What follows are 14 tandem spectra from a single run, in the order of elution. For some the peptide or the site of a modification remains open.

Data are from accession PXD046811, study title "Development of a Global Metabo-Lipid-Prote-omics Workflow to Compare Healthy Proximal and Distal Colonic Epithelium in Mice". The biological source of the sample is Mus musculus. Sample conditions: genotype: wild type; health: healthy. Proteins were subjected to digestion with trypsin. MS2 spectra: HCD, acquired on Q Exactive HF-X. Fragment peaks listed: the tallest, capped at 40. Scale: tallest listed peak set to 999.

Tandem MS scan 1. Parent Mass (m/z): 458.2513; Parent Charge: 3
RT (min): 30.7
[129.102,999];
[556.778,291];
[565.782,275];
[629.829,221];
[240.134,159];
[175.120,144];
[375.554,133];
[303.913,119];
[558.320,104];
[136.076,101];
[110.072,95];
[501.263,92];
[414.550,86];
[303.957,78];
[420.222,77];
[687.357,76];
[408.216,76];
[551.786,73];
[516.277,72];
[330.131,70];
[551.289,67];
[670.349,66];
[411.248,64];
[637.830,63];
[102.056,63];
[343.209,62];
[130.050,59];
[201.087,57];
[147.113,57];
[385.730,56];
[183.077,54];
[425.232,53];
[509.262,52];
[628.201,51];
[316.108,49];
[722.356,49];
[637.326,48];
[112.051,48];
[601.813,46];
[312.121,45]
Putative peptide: IKEGEKEFHVR picked at isotope +1, very high, 99%
Theoretical neutral mass: 1370.7306 Da
Matched intensity: 34%
Annotation:
- immonium E, 102.06
- immonium H, 110.07
- y1+, 175.12
- y3+, 411.25
- y10+++, 420.22
- y8++, 501.26
- y9-H2O++, 556.78
- y4+, 558.32
- y9++, 565.78
- y10++, 629.83
- y5+, 687.36

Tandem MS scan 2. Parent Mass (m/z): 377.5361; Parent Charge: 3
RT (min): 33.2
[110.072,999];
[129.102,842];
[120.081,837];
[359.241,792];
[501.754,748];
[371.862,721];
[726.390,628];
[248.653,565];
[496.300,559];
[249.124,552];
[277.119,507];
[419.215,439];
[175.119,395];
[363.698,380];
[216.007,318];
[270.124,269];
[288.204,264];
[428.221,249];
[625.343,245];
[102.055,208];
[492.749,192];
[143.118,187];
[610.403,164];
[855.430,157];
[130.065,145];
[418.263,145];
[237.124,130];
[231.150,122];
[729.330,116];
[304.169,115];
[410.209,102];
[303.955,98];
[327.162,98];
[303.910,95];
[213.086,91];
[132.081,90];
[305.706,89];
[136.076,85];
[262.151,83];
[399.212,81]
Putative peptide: KFETEHALR, very high, 99%
Theoretical neutral mass: 1129.5880 Da
Precursor mass error: -1.4 ppm
Matched intensity: 74%
Annotation:
- immonium E, 102.06
- immonium H, 110.07
- immonium F, 120.08
- y1+, 175.12
- y4++, 248.65
- int(FE-CO), 249.12
- int(FE), 277.12
- y2+, 288.20
- y5-H2O++, 304.17
- y3+, 359.24
- y6++, 363.70
- prec-NH3+++, 371.86
- y7-H2O++, 419.22
- y7++, 428.22
- y8-H2O++, 492.75
- y4+, 496.30
- y8++, 501.75
- y5+, 625.34
- y6+, 726.39
- y7+, 855.43

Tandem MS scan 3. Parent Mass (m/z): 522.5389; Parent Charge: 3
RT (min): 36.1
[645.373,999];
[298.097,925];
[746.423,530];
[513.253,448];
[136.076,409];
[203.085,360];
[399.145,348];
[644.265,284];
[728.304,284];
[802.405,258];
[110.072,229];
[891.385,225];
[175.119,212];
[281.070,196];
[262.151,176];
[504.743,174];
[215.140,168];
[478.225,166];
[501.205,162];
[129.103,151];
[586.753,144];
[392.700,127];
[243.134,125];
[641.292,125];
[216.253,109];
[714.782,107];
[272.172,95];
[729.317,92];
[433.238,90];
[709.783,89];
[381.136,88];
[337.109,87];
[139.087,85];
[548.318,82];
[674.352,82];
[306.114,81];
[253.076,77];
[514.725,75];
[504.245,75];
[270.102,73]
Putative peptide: M(ox)MN(deam)GSHYSYSESR, moderate, 75%; MM(ox)N(deam)GSHYSYSESR, very low, 25%
Positional isomers that this scan does not fully resolve.
Annotation, assuming the first:
- immonium H, 110.07
- immonium Y, 136.08
- y1+, 175.12
- y2+, 262.15
- y4+, 478.23
- prec-CH4SO+++, 501.21
- y8++, 514.73
- y10++, 586.75
- y5+, 641.29
- y11++, 644.27
- y12++, 709.78
- y7+, 891.39

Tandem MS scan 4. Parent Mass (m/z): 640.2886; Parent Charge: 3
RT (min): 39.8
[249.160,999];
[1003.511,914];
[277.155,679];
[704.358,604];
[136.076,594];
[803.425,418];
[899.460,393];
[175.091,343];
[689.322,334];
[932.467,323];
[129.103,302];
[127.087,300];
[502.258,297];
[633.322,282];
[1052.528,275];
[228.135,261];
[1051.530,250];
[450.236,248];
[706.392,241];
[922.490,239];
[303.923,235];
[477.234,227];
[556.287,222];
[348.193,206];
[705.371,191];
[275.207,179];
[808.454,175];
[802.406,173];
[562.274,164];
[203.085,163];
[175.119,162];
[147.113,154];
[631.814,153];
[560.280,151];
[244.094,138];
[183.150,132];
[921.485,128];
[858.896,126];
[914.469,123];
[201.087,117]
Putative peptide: AMDDKSENEPIENEAAR, high, 90%
Theoretical neutral mass: 1917.8374 Da
Precursor mass error: +3.4 ppm
Matched intensity: 18%
Annotation:
- a2+, 175.09
- y1+, 175.12
- b2+, 203.09
- y8++, 450.24
- y5+, 560.28
- y6+, 689.32
- y7+, 802.41
- y15++, 858.90
- y8+, 899.46

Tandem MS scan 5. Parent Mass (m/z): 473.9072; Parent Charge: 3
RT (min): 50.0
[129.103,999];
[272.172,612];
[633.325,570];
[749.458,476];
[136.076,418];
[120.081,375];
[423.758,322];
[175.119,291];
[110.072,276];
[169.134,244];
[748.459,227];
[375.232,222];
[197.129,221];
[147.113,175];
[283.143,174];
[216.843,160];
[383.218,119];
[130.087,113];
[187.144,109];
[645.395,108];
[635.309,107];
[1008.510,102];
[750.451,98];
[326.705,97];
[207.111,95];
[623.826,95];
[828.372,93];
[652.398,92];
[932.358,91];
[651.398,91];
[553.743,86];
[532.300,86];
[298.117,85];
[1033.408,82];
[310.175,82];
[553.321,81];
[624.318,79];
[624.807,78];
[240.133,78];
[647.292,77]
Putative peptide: KAIFMDC(cam)GIHAR picked at isotope +1, moderate, 75%; anything else, very low, 25%
Annotation:
- immonium H, 110.07
- immonium F, 120.08
- y1+, 175.12
- y3+, 383.22
- y5+, 553.32
- y9++, 553.74
- y7+, 828.37

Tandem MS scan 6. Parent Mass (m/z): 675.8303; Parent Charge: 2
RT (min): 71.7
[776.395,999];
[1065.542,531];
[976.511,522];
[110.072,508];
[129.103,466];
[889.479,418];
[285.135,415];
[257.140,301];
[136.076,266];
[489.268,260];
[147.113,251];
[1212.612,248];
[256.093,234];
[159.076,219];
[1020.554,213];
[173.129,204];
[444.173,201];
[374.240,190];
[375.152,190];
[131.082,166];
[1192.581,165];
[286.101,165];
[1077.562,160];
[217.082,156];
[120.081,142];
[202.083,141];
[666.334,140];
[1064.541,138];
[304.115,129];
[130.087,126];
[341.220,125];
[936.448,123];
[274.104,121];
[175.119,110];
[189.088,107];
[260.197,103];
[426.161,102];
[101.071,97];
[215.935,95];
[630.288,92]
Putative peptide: ASDTSITWN(deam)NLK, high, 95%
Theoretical neutral mass: 1349.6463 Da
Precursor mass error: -0.2 ppm
Matched intensity: 57%
Annotation:
- y1-H2O+, 129.10
- y1-NH3+, 130.09
- a2+, 131.08
- y1+, 147.11
- b2+, 159.08
- int(TS), 189.09
- int(DT), 217.08
- b3-H2O+, 256.09
- y2+, 260.20
- b3+, 274.10
- int(SDT-H2O), 286.10
- int(SDT), 304.12
- y3+, 374.24
- b4+, 375.15
- b5-H2O+, 444.17
- y4+, 489.27
- y6+, 776.40
- y7+, 889.48
- y8+, 976.51
- y9+, 1077.56
- y10+, 1192.58

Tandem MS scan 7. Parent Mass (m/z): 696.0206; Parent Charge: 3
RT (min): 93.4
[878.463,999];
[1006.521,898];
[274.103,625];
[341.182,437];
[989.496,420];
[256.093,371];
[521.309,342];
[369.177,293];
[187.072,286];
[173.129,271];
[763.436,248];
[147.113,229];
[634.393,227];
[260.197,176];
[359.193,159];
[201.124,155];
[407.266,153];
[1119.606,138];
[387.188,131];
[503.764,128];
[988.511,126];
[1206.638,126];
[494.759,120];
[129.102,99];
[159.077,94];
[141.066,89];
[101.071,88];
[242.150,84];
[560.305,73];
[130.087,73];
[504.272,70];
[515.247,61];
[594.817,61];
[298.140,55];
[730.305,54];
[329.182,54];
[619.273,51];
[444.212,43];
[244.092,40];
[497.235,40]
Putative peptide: DAKENLHYTTVADRPDIK, very low, 15%; C(pyrocam)KTDAVEALTALNHYQIR, very low, 15%; anything else, moderate, 70%
Another sequence also explains some of the peaks.
Annotation, assuming the first:
- y1-H2O+, 129.10
- y1-NH3+, 130.09
- y1+, 147.11
- a2+, 159.08
- b2+, 187.07
- y2+, 260.20
- b3-NH3+, 298.14
- b4+, 444.21

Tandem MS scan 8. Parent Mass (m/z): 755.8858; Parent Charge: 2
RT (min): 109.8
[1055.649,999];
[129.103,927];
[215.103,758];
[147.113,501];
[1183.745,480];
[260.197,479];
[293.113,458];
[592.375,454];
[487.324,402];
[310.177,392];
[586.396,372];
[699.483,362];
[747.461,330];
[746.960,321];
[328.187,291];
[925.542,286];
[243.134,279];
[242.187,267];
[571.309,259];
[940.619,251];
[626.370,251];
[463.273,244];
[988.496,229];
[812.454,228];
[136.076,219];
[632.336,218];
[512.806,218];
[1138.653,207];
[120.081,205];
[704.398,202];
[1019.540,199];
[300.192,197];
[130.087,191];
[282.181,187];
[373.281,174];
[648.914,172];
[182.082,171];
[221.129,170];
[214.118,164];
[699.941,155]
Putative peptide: VGAGAPVYMAAVLEY, low, 60%; anything else, low, 40%
Annotation:
- a2+, 129.10
- immonium Y, 136.08
- y1+, 182.08
- y2-H2O+, 293.11
- b11+, 988.50

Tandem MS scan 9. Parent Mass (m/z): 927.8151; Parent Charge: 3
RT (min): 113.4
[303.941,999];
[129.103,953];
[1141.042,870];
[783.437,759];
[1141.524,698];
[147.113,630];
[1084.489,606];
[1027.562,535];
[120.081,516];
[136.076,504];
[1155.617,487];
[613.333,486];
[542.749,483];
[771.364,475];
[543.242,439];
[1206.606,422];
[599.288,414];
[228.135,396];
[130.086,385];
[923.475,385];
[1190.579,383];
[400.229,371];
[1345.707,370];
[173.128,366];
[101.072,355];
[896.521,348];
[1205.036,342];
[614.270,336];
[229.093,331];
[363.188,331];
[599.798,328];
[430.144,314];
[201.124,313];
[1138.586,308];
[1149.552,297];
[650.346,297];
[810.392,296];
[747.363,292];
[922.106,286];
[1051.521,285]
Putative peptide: NNDGKIEPSEIVQSLQMLGLHISEK picked at isotope +2, moderate, 80%; NNDGKIEPSEIVQ(deam)SLQMLGLHISEK picked at isotope +1, very low, 5%
The extra dalton could be deamidation or an isotope peak.
Annotation, assuming the first:
- immonium Q, 101.07
- y1-H2O+, 129.10
- y1-NH3+, 130.09
- y1+, 147.11
- b2+, 229.09
- y3+, 363.19
- b10++, 542.75
- b11++, 599.29
- y5+, 613.33
- b14-H2O++, 747.36
- b7+, 771.36
- y7+, 783.44
- y8+, 896.52
- y9+, 1027.56
- b10+, 1084.49
- y10-NH3+, 1138.59
- y10+, 1155.62

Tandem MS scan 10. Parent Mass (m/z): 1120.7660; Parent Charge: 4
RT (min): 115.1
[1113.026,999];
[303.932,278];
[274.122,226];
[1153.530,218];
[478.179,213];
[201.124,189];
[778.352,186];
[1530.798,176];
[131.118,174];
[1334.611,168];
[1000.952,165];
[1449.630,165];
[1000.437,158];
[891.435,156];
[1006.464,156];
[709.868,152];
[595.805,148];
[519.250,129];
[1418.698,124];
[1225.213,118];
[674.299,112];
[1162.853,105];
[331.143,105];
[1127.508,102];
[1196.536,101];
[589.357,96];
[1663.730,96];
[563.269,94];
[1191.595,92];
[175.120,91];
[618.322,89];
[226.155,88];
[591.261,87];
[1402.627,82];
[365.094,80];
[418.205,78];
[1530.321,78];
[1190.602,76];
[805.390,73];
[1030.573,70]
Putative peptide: LC(cam)GM(ox)LTLSTGPFSAC(cam)HEFLDPKPFLDDC(cam)VFDLC(cam)VTGGER picked at isotope +2, high, 90%
Theoretical neutral mass: 4477.0197 Da
Matched intensity: 63%
Annotation:
- y1+, 175.12
- int(LS), 201.12
- int(PK), 226.16
- b2+, 274.12
- b3+, 331.14
- int(C(cam)GM(ox)), 365.09
- y4+, 418.21
- b4+, 478.18
- y5+, 519.25
- a5+, 563.27
- b5+, 591.26
- y6+, 618.32
- b6-H2O+, 674.30
- y7+, 778.35
- b7+, 805.39
- y8+, 891.44
- y17++, 1000.44
- y9+, 1006.46
- y19++, 1113.03
- b20++, 1127.51
- y10+, 1153.53
- b31+++, 1196.54
- y32+++, 1225.21

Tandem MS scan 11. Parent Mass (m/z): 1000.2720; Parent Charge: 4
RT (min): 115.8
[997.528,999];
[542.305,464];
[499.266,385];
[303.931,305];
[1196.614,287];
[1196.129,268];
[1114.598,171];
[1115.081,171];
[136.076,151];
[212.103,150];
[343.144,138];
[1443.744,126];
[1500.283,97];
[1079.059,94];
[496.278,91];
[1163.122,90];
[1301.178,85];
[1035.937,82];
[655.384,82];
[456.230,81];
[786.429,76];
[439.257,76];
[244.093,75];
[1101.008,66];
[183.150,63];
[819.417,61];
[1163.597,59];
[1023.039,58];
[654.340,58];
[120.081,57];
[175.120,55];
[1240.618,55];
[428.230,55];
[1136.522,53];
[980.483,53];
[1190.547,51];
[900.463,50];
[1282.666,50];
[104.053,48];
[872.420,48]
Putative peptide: KPLRYEASTNELVNEELGIAYPIIDGIPNMIPQAAR picked at isotope +2, high, 85%; anything else, very low, 15%
Theoretical neutral mass: 3995.0826 Da
Matched intensity: 71%
Annotation:
- immonium M, 104.05
- immonium Y, 136.08
- y1+, 175.12
- int(PN), 212.10
- int(NE), 244.09
- int(PNM), 343.14
- y4-NH3+, 428.23
- int(PIID), 439.26
- int(IPNM), 456.23
- int(PIIDG), 496.28
- y9++, 499.27
- y5+, 542.31
- y6+, 655.38
- y7+, 786.43
- y8+, 900.46
- y9-NH3+, 980.48
- y9+, 997.53
- b19++, 1079.06
- b20++, 1114.60
- b21++, 1196.13
- y12+, 1282.67
- b23++, 1301.18
- b26++, 1443.74
- b27++, 1500.28

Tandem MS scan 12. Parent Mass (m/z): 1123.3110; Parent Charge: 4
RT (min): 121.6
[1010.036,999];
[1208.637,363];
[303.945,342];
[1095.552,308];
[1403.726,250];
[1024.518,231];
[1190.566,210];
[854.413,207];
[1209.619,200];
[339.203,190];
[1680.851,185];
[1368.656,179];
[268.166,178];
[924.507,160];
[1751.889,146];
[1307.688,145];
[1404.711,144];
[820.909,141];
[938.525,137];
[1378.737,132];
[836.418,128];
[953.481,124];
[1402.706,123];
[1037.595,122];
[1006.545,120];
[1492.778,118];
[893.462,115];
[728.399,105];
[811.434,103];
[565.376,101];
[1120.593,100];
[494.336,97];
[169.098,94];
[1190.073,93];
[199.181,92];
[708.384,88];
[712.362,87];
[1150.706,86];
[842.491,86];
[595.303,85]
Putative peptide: HVQMVLGQLIDENYLDQLSEEVNDKLQESGQVTVSELC(cam)K picked at isotope +2, low, 45%; HVQMVLGQLIDENYLDQLSEEVN(deam)DKLQESGQVTVSELC(cam)K picked at isotope +1, very low, 5%; anything else, low, 50%
The extra dalton could be deamidation or an isotope peak.
Annotation, assuming the first:
- b5+, 595.30
- b6+, 708.38
- b14++, 820.91
- y7+, 836.42
- b8+, 893.46
- b9+, 1006.55
- y21++, 1190.07
- y11-NH3+, 1190.57

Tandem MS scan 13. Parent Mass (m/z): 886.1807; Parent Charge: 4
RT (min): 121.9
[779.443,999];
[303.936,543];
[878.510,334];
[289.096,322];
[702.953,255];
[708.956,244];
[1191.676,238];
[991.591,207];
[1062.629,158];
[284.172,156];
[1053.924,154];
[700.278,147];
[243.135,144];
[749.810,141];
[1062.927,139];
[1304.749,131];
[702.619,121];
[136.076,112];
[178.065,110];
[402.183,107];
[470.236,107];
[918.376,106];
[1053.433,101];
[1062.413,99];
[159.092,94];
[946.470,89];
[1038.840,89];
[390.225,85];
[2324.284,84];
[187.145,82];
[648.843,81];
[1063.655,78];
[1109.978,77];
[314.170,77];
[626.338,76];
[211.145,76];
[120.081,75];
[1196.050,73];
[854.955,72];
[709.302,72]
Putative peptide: C(cam)QIAGWGHMDENVSSYSNSLLEALVPLVADHK picked at isotope +1, high, 85%; anything else, very low, 15%
Theoretical neutral mass: 3539.6813 Da
Matched intensity: 63%
Annotation:
- immonium Y, 136.08
- immonium W, 159.09
- int(PL), 211.15
- int(LE), 243.14
- y2+, 284.17
- b2+, 289.10
- int(LEA), 314.17
- y7++, 390.23
- b3+, 402.18
- y4+, 470.24
- b12++, 700.28
- b13++, 749.81
- y7+, 779.44
- y8+, 878.51
- b16++, 918.38
- y9+, 991.59
- b19-H2O++, 1053.43
- b19-NH3++, 1053.92
- y10+, 1062.63
- b20-H2O++, 1109.98
- y11+, 1191.68
- y12+, 1304.75

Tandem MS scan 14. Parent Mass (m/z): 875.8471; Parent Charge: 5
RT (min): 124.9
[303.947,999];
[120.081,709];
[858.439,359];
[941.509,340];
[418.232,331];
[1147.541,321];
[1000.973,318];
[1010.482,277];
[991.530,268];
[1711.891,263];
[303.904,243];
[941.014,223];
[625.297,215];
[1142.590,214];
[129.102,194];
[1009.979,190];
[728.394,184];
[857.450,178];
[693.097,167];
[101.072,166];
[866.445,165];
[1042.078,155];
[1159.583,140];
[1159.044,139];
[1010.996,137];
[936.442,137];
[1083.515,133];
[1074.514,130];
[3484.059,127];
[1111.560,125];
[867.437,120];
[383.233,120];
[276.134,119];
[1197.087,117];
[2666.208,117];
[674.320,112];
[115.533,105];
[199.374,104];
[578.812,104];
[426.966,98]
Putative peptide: HISGTEPLEITC(cam)IHAEETFQVTGQQIISAAETLTLHPSSK picked at isotope +1, low, 60%; anything else, low, 40%
Annotation:
- immonium Q, 101.07
- immonium F, 120.08
- y1-H2O+, 129.10
- y4+, 418.23
- b6+, 625.30
- b25+++, 936.44
- y18++, 941.01
- y18++ isotope, 941.51
- y19++, 991.53
- b18-H2O++, 1000.97
- b18++, 1009.98
- b18++ isotope, 1010.48
- b19-H2O++, 1074.51
- b19++, 1083.52
- b20++, 1147.54
- b21++, 1197.09